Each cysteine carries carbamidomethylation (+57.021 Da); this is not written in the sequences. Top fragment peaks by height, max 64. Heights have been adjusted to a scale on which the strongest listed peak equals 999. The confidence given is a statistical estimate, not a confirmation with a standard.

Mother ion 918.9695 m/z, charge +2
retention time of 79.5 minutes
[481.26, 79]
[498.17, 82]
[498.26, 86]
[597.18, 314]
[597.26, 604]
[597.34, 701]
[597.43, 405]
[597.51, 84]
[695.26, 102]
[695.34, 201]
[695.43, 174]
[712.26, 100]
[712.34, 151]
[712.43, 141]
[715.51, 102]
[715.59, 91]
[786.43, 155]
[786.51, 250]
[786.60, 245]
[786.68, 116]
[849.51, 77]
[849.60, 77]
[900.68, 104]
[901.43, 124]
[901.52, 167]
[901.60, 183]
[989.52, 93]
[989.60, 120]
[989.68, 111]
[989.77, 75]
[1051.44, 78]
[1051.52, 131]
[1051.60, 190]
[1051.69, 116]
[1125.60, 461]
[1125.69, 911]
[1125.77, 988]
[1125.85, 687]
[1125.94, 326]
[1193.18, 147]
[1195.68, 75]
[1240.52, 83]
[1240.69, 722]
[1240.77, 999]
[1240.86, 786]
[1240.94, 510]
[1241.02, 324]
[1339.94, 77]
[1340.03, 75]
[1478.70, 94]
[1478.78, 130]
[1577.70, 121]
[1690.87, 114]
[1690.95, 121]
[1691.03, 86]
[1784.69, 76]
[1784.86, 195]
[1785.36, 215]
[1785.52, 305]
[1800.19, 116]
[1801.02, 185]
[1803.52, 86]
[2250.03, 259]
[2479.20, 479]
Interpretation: (pyro)-QTNGNVDPEIANEIVIK, probability 99%
Molecular formula: C79H129N21O29
Calculated monoisotopic mass: 1835.9265 Da
Precursor error: -1.1 ppm
Share of listed intensity explained: 27%
Protein: Aspartyl/glutamyl-tRNA(Asn/Gln) amidotransferase subunit B (gatB, P61345)
Residues: 457-473
Explained peaks: 481.26 b5-NH3 | 498.26 b5 | 597.34 b6 | 695.34 b7-NH3 | 712.34 b7 | 715.51 y6 | 786.51 y7 | 1051.60 b10 | 1125.77 y10 | 1240.77 y11 | 1339.94 y12 | 1478.78 b14 | 1577.70 b15 | 1690.95 b16

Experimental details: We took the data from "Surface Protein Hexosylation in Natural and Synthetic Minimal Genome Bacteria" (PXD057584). The study covers Mycoplasmoides genitalium G37 and Mycoplasma mycoides subsp. capri str. GM12. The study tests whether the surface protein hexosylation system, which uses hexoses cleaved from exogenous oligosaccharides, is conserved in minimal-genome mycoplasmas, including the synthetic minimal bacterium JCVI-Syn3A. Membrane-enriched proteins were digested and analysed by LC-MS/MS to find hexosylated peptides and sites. Conditions of this sample: strain: JCVI-Syn3A; material: membrane-enriched cell fraction; genotype: synthetic minimal genome; medium: SP4 medium with 3 mg/mL maltose; time: stationary phase; extract: trypsin/Lys-C digest, C18 cleanup. The digest was prepared with trypsin. Data acquired on LTQ Orbitrap Velos Pro. Fragment m/z values are accurate only to about 0.5.